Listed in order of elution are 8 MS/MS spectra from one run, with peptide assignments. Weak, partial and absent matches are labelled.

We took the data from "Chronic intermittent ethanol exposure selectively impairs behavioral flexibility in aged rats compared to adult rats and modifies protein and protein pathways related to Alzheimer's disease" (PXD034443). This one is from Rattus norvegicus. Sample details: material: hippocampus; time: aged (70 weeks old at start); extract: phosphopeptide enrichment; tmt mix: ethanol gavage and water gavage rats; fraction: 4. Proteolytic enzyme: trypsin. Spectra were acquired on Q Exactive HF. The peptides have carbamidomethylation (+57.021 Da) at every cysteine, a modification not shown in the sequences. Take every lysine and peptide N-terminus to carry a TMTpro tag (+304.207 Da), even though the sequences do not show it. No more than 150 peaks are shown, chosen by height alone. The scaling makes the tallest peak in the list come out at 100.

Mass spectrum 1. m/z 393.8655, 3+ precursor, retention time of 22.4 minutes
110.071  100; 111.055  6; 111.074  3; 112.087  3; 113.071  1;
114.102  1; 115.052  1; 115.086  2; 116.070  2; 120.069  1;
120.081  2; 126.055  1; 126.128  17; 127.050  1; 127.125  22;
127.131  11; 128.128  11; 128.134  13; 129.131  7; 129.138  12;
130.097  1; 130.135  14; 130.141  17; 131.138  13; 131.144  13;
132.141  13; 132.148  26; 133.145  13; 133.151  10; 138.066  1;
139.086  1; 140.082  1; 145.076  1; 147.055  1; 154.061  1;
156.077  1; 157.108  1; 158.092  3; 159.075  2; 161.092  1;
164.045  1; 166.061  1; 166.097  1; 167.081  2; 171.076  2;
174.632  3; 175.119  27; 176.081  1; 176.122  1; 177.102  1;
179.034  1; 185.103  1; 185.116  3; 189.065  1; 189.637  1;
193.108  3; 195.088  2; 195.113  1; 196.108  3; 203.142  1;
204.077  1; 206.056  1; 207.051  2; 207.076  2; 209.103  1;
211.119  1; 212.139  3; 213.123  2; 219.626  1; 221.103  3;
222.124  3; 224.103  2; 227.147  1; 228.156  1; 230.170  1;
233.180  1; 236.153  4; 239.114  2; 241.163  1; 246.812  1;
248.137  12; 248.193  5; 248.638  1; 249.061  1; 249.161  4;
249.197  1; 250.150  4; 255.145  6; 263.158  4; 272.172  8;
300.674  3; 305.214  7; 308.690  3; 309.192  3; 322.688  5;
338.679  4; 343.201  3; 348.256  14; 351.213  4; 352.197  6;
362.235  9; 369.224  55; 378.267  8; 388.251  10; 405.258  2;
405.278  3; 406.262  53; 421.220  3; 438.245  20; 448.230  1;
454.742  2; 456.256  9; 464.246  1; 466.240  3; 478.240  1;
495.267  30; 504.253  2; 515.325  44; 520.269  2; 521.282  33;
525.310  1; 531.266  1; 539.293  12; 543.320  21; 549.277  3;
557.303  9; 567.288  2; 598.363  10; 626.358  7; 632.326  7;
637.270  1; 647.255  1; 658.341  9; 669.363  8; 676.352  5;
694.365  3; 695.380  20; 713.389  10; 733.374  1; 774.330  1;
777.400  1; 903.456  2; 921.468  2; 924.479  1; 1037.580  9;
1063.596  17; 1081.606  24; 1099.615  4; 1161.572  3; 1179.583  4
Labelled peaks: H immonium at 110.071, y_3 at 369.224, b_1 at 406.262, a_2 at 515.325, y_1 at 175.119, reporter at 132.148, reporter at 127.125, b_2 at 543.320, y_4-98 at 438.245, reporter at 130.141, reporter at 126.128, reporter at 130.135, reporter at 128.134, reporter at 131.144, reporter at 133.145, reporter at 131.138, reporter at 132.141, reporter at 129.138, y_5-98 at 539.293, reporter at 127.131, reporter at 128.128, reporter at 133.151, b_4-98 at 713.389, y_2 at 272.172, a_1 at 378.267, reporter at 129.131, whole tag at 305.214, b_3-18 at 626.358, y_2-17 at 255.145, y_3-17 at 352.197, b_3^2 at 322.688, y_6-98 at 676.352, y_3-18 at 351.213, b_2-18^2 at 263.158, y_6-98^2 at 338.679, parent at 1179.583, y_1-17 at 158.092, H immonium M+1 at 111.074, y_3^2 at 185.116, internal HT-18 at 221.103, R-17 immonium at 112.087, internal HT at 239.114, b_2-18 at 525.310, y_1 M+1 at 176.122, y_1-18 at 157.108, internal HT-28 at 211.119, y_4-98^2 at 219.626, y_5 at 637.270, y_6 at 774.330, internal PP at 195.113
Candidate peptides:
- THTS[Phospho]PPR - 95%

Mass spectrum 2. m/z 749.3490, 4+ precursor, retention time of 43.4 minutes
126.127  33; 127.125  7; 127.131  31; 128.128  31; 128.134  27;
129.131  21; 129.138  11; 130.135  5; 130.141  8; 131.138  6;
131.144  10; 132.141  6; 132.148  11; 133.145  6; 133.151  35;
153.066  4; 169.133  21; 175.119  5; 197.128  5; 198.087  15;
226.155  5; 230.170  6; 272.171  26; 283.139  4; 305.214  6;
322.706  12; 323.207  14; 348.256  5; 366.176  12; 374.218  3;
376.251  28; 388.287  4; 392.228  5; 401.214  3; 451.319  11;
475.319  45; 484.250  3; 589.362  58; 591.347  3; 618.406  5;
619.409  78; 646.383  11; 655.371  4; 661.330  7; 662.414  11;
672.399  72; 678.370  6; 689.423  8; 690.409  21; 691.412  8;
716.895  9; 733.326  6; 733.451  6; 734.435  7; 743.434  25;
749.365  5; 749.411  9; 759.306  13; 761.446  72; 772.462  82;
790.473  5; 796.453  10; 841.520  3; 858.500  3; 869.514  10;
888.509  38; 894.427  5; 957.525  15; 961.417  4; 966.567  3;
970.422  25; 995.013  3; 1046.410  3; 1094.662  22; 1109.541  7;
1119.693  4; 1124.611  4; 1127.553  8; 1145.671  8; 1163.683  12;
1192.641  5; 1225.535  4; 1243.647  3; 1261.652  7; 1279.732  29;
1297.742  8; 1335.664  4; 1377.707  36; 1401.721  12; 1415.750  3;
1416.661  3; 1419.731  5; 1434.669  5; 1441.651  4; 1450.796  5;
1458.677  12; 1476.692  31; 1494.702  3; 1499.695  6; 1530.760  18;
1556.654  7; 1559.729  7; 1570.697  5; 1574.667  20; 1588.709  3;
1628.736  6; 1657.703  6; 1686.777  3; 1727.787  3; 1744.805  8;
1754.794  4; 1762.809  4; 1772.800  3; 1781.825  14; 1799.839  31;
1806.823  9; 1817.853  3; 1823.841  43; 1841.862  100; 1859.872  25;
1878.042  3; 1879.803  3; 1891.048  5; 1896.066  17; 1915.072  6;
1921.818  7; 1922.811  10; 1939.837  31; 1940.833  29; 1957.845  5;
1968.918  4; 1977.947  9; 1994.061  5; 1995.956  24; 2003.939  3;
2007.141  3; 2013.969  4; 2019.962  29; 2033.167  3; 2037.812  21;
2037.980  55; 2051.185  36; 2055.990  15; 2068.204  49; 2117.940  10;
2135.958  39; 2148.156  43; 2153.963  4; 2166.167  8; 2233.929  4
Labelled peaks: b_4-18 at 672.399, b_5 at 761.446, b_3 at 589.362, b_2 at 475.319, y_18-98 at 2135.958, reporter at 133.151, reporter at 126.127, reporter at 127.131, y_12-98 at 1476.692, reporter at 128.128, y_16-98 at 1939.837, y_16-98 M+1 at 1940.833, b_1 at 376.251, reporter at 128.134, y_2 at 272.171, y_16-98^2 at 970.422, b_5-18 at 743.434, reporter at 129.131, b_4 at 690.409, y_16 at 2037.812, y_12 at 1574.667, a_4 at 662.414, reporter at 129.138, reporter at 132.148, reporter at 131.144, y_6-98 at 796.453, reporter at 130.141, b_4 M+1 at 691.412, y_9-98 at 1127.553, y_12-18 at 1556.654, reporter at 127.125, a_5 at 733.451, reporter at 132.141, y_13-98 at 1657.703, whole tag at 305.214, reporter at 131.138, reporter at 133.145, reporter at 130.135, y_6 at 894.427, y_1 at 175.119, a_1 at 348.256, internal PGQ at 283.139, y_18 at 2233.929, y_9 at 1225.535, y_3 at 401.214, b_6 at 858.500, y_4-98 at 484.250
Candidate peptides:
- AVNTAPVPGQT[Phospho]PHDESDRRT[Phospho]EPR - 75%
- AVNTAPVPGQT[Phospho]PHDES[Phospho]DRRTEPR - 20%
The fragments leave the site open.

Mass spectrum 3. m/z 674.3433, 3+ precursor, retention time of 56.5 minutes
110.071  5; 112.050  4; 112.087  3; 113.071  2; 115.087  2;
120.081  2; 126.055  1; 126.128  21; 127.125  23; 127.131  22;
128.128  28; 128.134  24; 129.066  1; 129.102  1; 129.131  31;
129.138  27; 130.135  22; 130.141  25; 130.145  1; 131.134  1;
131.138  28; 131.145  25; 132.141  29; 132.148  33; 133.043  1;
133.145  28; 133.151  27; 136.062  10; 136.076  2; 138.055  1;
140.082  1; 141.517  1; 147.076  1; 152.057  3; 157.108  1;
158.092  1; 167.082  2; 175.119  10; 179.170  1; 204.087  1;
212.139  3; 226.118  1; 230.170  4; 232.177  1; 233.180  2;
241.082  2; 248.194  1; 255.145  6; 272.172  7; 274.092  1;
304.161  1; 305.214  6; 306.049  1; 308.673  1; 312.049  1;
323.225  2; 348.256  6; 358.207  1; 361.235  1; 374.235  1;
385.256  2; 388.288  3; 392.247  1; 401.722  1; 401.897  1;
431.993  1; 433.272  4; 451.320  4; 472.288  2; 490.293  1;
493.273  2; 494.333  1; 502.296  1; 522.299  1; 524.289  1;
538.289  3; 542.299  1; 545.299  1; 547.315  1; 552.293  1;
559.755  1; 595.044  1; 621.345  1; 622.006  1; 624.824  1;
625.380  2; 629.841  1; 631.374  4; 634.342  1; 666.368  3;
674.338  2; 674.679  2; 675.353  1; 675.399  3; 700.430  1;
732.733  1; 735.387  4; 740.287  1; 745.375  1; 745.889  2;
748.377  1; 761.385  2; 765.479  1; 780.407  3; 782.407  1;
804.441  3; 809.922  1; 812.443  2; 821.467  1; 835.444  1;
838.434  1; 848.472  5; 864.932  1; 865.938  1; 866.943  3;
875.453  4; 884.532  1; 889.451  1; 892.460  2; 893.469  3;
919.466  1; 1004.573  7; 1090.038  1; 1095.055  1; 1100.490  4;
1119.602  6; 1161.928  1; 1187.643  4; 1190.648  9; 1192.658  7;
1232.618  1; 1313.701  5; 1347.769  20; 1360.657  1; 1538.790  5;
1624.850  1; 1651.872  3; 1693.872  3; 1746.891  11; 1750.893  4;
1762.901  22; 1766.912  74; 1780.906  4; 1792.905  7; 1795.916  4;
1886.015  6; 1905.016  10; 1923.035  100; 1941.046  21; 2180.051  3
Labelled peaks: reporter at 132.148, reporter at 129.131, reporter at 132.141, reporter at 131.138, reporter at 128.128, reporter at 133.145, reporter at 129.138, reporter at 133.151, reporter at 131.145, reporter at 130.141, reporter at 128.134, reporter at 127.125, reporter at 127.131, reporter at 130.135, reporter at 126.128, y_1 at 175.119, y_9-98 at 1004.573, y_2 at 272.172, whole tag at 305.214, y_2-17 at 255.145, y_10-98 at 1119.602, H immonium at 110.071, b_11-98 at 1538.790, y_8-98 at 848.472, y_7-98 at 735.387, b_1 at 433.272, y_6 at 666.368, b_4 at 804.441, b_12-98 at 1651.872, R-17 immonium at 112.087, b_6^2 at 538.289, parent^3 at 674.338, y_3 at 385.256, y_13-98^2 at 745.889, y_4 at 472.288, y_1-17 at 158.092, reporter at 130.145, b_5 at 919.466, y_11-98^2 at 624.824, y_1-18 at 157.108, reporter at 131.134
Candidate peptides:
- QLEEDRLS[Phospho]GHSLPR - 99%

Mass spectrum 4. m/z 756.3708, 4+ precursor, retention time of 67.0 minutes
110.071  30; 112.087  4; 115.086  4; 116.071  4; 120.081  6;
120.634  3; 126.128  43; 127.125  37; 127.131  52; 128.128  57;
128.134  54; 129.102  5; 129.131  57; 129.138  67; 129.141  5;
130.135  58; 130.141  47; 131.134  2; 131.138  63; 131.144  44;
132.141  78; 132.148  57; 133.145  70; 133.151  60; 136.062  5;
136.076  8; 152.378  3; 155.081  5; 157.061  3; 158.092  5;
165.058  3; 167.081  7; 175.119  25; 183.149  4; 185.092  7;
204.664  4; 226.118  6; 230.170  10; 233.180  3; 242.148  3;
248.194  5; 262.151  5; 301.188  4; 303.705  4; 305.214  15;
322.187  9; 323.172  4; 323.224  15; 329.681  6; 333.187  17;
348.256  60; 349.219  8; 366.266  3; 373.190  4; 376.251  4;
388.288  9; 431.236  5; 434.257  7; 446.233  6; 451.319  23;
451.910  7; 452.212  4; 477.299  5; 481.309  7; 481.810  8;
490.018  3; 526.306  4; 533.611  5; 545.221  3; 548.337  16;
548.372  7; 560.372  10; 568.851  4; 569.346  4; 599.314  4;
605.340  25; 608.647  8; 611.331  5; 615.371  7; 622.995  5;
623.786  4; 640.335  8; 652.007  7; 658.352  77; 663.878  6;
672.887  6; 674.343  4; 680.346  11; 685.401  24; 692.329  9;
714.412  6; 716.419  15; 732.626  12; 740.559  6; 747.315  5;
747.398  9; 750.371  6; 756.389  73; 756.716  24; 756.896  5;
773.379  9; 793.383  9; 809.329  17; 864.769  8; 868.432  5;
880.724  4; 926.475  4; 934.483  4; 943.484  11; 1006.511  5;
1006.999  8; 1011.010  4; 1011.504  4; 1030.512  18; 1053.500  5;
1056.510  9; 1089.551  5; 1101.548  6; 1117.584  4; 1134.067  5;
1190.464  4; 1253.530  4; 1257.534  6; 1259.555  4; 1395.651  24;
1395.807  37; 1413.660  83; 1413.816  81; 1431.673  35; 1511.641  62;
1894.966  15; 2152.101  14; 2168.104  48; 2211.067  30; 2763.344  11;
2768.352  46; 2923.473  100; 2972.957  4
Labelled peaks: reporter at 132.141, y_6 at 658.352, reporter at 133.145, reporter at 129.138, reporter at 131.138, reporter at 133.151, reporter at 130.135, reporter at 128.128, reporter at 132.148, reporter at 129.131, reporter at 128.134, reporter at 127.131, reporter at 130.141, reporter at 131.144, reporter at 126.128, reporter at 127.125, y_22 at 2211.067, y_1 at 175.119, y_10 at 1030.512, y_3 at 333.187, b_3 at 548.337, b_17-98 at 1894.966, whole tag at 305.214, b_20-98 at 2152.101, y_9 at 943.484, y_7 at 773.379, y_6-18 at 640.335, y_6^2 at 329.681, b_9^3 at 446.233, b_5-98 at 714.412, y_11 at 1101.548, b_21-98^2 at 1134.067, b_2 at 477.299, y_1-17 at 158.092, reporter at 129.141, R-17 immonium at 112.087, reporter at 131.134
Candidate peptides:
- TAAPS[Phospho]PDRRDSASPGAASGLDPLDSAR - 65%
- TAAPSPDRRDSAS[Phospho]PGAASGLDPLDSAR - 20%
The fragments leave the site open.

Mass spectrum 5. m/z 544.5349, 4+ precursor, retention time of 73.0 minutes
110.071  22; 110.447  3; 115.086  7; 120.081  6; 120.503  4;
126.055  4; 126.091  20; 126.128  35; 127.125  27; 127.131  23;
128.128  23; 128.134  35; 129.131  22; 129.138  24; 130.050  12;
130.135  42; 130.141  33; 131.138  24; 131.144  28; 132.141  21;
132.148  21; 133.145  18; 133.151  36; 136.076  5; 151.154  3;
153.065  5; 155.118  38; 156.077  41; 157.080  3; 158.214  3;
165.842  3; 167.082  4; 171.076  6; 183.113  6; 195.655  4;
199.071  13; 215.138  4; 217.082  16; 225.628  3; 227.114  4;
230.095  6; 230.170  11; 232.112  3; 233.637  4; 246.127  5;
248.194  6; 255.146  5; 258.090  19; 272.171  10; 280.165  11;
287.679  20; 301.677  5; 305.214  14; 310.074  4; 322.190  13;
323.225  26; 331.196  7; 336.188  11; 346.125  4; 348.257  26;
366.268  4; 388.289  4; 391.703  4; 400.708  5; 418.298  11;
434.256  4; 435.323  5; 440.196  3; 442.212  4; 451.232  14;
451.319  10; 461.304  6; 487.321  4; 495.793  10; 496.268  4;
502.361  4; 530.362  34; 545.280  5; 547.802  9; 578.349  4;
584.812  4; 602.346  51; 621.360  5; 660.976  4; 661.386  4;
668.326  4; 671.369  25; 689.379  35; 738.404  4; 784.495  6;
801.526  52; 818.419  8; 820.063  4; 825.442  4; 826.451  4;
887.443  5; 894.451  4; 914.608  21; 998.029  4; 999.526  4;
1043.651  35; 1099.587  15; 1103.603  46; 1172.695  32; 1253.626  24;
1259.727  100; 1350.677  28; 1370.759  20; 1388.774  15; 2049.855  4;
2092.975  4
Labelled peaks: y_8 at 1259.727, y_4 at 801.526, b_3-98 at 602.346, reporter at 130.135, reporter at 133.151, reporter at 128.134, b_4-98 at 689.379, y_6 at 1043.651, reporter at 126.128, reporter at 130.141, y_7 at 1172.695, reporter at 131.144, reporter at 127.125, reporter at 129.138, reporter at 131.138, reporter at 128.128, reporter at 127.131, reporter at 129.131, reporter at 132.141, y_5 at 914.608, reporter at 132.148, y_9-18 at 1370.759, reporter at 133.145, y_9 at 1388.774, whole tag at 305.214, b_1 at 418.298, y_2 at 272.171, b_5-98 at 818.419, y_4-17 at 784.495, y_8-18^2 at 621.360, y_2-17 at 255.146, y_10^2 at 738.404, internal ESE at 346.125, b_2-98 at 487.321
Candidate peptides:
- IS[Phospho]DSESEELPKPR - 99%

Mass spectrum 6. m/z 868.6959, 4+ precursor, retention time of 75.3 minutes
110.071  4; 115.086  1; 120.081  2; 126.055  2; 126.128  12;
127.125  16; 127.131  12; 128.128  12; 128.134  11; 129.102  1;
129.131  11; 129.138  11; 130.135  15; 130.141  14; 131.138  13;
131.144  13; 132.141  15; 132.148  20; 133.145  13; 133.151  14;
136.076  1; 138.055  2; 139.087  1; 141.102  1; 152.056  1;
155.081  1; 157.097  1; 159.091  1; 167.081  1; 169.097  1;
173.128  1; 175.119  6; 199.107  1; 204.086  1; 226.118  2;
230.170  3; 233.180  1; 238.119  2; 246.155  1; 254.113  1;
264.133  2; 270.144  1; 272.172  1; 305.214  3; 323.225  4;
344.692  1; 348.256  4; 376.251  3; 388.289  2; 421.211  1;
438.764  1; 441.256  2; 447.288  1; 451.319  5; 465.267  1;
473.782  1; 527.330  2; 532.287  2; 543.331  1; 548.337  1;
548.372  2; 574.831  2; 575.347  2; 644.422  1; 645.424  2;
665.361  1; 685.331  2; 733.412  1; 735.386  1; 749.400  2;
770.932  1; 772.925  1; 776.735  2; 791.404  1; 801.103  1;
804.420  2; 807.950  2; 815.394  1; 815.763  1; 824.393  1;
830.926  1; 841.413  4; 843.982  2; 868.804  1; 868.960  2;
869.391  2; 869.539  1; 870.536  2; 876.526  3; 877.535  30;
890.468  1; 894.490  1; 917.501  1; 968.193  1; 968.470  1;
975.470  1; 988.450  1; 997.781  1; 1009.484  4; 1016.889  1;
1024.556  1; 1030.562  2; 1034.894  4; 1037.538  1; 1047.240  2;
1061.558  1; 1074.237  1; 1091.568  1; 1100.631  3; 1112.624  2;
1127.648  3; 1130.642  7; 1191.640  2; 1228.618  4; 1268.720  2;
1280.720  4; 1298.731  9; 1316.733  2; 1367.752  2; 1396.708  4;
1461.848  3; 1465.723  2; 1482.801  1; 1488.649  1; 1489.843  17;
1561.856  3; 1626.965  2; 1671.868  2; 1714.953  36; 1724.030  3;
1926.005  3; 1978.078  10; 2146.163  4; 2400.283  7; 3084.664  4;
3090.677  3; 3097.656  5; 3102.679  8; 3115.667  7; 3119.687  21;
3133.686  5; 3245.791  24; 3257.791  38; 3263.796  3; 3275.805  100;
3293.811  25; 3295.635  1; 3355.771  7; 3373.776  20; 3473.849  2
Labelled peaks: b_15 at 1714.953, y_8 at 877.535, reporter at 132.148, b_13 at 1489.843, reporter at 127.125, reporter at 132.141, reporter at 130.135, reporter at 130.141, reporter at 133.151, reporter at 133.145, reporter at 131.138, reporter at 131.144, reporter at 127.131, reporter at 128.128, reporter at 126.128, reporter at 129.138, reporter at 128.134, reporter at 129.131, b_18-98 at 1978.078, y_13-98 at 1298.731, y_11-98 at 1130.642, y_1 at 175.119, y_11 at 1228.618, y_13 at 1396.708, b_20-98 at 2146.163, a_1 at 348.256, b_6 at 876.526, b_9 at 1127.648, whole tag at 305.214, a_13 at 1461.848, b_1 at 376.251, y_5 at 527.330, y_14-98 at 1465.723, y_19^3 at 685.331, b_2 at 447.288, b_6^2 at 438.764, y_9-98^2 at 473.782, b_3 at 548.337, y_2 at 246.155
Candidate peptides:
- AATATRPPGPPPAPQPPS[Phospho]PAPSS[Phospho]PPRPALAR - 70%
- AATATRPPGPPPAPQPPS[Phospho]PAPS[Phospho]SPPRPALAR - 15%
The fragments leave the site open.

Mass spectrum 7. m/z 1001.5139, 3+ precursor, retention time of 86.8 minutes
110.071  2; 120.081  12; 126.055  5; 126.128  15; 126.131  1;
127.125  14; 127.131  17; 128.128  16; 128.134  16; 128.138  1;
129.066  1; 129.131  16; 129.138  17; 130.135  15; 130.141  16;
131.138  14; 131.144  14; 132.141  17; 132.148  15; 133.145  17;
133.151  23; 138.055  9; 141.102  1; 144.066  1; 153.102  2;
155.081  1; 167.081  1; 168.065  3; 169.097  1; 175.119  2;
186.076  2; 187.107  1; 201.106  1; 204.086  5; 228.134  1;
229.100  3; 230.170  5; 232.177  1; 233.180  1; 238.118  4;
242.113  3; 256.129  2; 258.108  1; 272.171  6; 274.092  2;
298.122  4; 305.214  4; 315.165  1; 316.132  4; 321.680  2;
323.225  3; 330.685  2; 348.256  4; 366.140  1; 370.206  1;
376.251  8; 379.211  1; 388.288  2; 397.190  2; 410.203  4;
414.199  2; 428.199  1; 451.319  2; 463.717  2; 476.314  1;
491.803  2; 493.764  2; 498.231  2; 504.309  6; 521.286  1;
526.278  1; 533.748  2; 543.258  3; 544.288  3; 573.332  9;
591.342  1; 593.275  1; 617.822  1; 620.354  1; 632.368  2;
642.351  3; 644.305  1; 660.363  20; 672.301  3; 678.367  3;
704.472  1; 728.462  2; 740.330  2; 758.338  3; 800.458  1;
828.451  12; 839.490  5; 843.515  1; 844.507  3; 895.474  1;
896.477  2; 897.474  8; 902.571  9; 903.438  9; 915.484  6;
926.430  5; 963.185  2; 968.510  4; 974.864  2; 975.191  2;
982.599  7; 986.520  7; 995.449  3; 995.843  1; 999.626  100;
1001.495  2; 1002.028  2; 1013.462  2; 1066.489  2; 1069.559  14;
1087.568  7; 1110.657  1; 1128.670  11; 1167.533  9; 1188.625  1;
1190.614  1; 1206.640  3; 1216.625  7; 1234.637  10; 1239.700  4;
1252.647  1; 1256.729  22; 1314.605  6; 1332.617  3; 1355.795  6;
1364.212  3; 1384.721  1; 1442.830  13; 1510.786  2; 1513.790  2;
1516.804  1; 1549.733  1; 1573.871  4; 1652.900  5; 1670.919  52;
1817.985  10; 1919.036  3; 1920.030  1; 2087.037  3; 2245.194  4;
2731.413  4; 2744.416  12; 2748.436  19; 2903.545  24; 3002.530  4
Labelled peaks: y_6 at 999.626, y_12 at 1670.919, reporter at 133.151, y_8 at 1256.729, b_4-98 at 660.363, reporter at 132.141, reporter at 133.145, reporter at 129.138, reporter at 127.131, reporter at 130.141, reporter at 128.128, reporter at 129.131, reporter at 128.134, reporter at 130.135, reporter at 132.148, reporter at 126.128, reporter at 131.144, reporter at 127.125, reporter at 131.138, y_10 at 1442.830, b_6-98 at 828.451, F immonium at 120.081, y_7 at 1128.670, y_13 at 1817.985, b_10-98 at 1234.637, b_9-18 at 1167.533, b_3-98 at 573.332, y_5 at 902.571, b_1 at 376.251, b_9-98 at 1087.568, b_8-98 at 986.520, y_6-17 at 982.599, b_7-98 at 915.484, b_10-18 at 1314.605, b_2 at 504.309, y_9 at 1355.795, y_2 at 272.171, y_12-18 at 1652.900, b_6 at 926.430, y_18 at 2245.194, a_1 at 348.256, parent at 3002.530, y_8-17 at 1239.700, internal PMS at 316.132, y_11 at 1573.871, whole tag at 305.214, internal PMS-18 at 298.122, internal SPA-18 at 238.118, internal PMSVQE at 672.301, b_10 at 1332.617, b_4 at 758.338, y_14 at 1919.036, internal PM at 229.100, internal PMSVQ at 543.258, b_7-18 at 995.449, y_1 at 175.119, b_8-18 at 1066.489, b_7 at 1013.462, internal SPA at 256.129, internal PPTK at 728.462, y_6-17^2 at 491.803, b_4-18 at 740.330, internal PM-28 at 201.106, internal PA at 169.097, internal VQ at 228.134, internal QE at 258.108, internal PA-28 at 141.102, reporter at 128.138, internal SV at 187.107, y_3 at 704.472, y_7-18 at 1110.657, reporter at 126.131, parent-17^3 at 995.843, y_8-17^2 at 620.354, internal SVQ at 315.165, a_2 at 476.314, y_14 M+1 at 1920.030
Candidate peptides:
- AQS[Phospho]SPASATFPMSVQEPPTKPR - 50%
- AQSS[Phospho]PASATFPMSVQEPPTKPR - 45%
The fragments leave the site open.

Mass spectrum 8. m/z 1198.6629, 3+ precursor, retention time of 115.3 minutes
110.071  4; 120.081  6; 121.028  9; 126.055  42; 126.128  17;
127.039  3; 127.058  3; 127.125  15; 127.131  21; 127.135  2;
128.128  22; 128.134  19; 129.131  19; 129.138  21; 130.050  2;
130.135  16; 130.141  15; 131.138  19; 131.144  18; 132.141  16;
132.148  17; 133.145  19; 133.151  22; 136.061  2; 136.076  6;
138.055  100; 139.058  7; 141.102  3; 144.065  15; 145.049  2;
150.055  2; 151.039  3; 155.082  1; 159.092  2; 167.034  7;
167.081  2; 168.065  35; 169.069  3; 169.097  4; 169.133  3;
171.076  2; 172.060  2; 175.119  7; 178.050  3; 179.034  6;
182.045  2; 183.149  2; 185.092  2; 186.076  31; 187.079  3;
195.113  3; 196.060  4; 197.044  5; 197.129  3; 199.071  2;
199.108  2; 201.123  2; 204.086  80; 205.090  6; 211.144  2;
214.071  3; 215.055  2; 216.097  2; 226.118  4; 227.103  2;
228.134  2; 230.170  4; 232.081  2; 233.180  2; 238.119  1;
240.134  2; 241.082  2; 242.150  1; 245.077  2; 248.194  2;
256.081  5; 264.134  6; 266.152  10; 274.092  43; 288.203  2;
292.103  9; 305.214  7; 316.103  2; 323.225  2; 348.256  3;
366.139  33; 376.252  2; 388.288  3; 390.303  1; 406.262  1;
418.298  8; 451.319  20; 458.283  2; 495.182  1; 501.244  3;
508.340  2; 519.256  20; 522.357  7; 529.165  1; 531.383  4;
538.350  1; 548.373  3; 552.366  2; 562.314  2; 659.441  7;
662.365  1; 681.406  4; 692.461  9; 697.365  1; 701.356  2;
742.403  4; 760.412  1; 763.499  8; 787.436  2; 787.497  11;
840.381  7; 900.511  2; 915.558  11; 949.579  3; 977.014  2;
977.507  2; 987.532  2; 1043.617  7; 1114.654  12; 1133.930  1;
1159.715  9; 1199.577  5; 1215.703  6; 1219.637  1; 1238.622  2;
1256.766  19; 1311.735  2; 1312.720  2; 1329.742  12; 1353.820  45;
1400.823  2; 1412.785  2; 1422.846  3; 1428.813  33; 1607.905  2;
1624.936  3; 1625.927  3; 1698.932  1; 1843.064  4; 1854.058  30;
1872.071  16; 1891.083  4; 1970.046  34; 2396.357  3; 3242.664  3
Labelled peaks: y_10 at 1353.820, y_16 at 1970.046, b_10 at 1428.813, reporter at 133.151, reporter at 128.128, reporter at 129.138, reporter at 127.131, y_1 at 451.319, reporter at 131.138, reporter at 129.131, reporter at 133.145, reporter at 128.134, y_9 at 1256.766, reporter at 131.144, reporter at 126.128, reporter at 132.148, reporter at 132.141, b_15-18 at 1872.071, reporter at 130.135, reporter at 127.125, reporter at 130.141, b_7 at 1114.654, b_9 at 1329.742, b_5 at 915.558, b_4 at 787.497, internal PPA at 266.152, y_8 at 1159.715, y_4 at 692.461, y_5 at 763.499, b_1 at 418.298, y_2 at 522.357, b_3 at 659.441, b_6 at 1043.617, whole tag at 305.214, b_8 at 1215.703, b_2 at 531.383, b_12 M+1 at 1625.927, y_6 at 949.579, y_11-98 at 1422.846, b_12 at 1624.936, b_12-17 at 1607.905, W immonium at 159.092, y_16-17^2 M+1 at 977.507, b_9-17 at 1312.720, a_10 at 1400.823, reporter at 127.135, y_16-17^2 at 977.014, b_9-18 at 1311.735, internal PPPLWA at 662.365, internal AGL at 242.150, a_1 at 390.303
Candidate peptides:
- LLQQQQATNVPVPPAPSS[Phospho]PPPLWAGLAK - 90%
- LLQQQQATNVPVPPAPS[Phospho]SPPPLWAGLAK - 10%
The fragments leave the site open.